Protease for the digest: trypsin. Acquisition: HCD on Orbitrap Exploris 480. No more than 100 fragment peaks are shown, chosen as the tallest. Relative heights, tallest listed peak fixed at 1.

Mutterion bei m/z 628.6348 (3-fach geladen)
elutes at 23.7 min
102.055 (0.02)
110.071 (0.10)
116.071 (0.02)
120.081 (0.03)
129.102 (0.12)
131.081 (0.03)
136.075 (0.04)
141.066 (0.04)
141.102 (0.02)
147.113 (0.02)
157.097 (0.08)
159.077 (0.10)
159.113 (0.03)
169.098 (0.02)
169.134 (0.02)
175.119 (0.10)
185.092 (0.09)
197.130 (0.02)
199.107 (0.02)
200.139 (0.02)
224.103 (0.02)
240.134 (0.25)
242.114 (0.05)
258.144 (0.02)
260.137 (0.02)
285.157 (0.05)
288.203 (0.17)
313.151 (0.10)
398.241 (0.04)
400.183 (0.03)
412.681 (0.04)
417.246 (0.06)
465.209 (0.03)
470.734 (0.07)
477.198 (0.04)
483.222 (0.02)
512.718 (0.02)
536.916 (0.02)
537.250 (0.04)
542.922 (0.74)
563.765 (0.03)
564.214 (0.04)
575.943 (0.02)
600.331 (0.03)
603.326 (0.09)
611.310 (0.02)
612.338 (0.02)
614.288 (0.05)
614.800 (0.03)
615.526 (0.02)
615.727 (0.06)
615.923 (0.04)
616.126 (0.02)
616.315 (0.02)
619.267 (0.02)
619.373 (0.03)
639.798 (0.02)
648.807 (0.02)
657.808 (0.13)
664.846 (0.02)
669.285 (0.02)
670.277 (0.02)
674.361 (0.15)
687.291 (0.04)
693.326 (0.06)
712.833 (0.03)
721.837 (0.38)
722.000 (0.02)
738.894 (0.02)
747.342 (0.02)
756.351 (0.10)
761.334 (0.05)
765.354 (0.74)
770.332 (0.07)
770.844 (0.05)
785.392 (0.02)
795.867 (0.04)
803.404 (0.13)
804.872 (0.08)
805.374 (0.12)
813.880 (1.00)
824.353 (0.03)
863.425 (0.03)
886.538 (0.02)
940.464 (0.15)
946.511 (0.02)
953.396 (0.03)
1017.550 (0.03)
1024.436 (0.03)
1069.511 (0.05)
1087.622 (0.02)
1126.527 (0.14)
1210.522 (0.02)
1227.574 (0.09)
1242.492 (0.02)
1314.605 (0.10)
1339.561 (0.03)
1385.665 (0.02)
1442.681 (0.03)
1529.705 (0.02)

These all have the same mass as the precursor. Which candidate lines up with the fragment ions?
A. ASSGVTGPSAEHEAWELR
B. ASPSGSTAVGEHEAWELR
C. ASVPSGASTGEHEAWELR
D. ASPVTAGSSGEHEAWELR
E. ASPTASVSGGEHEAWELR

C, i.e. ASVPSGASTGEHEAWELR.

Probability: 99%
Annotated peaks:
102.055 → imm(E)
110.071 → imm(H)
131.081 → a2
141.066 → b2-H2O
157.097 → int. PS-CO
159.077 → b2
169.134 → int. VP-CO
175.119 → y1
185.092 → int. PS
197.130 → int. VP
224.103 → int. PSG-H2O
240.134 → b3-H2O
242.114 → int. PSG
258.144 → b3
288.203 → y2
313.151 → int. PSGA
400.183 → int. PSGAS
417.246 → y3
470.734 → y7(2+)
542.922 → y15(3+)
563.765 → y9(2+)
575.943 → y16(3+)
603.326 → y4
614.288 → y10(2+)
648.807 → y11-H2O(2+)
657.808 → y11(2+)
674.361 → y5
693.326 → y12(2+)
712.833 → y13-H2O(2+)
721.837 → y13(2+)
756.351 → y14-H2O(2+)
765.354 → y14(2+)
785.392 → y6-H2O
803.404 → y6
804.872 → y15-H2O(2+)
805.374 → y15-NH3(2+)
813.880 → y15(2+)
940.464 → y7
1069.511 → y8
1126.527 → y9
1210.522 → b13
1227.574 → y10
1314.605 → y11
1442.681 → y13
1529.705 → y14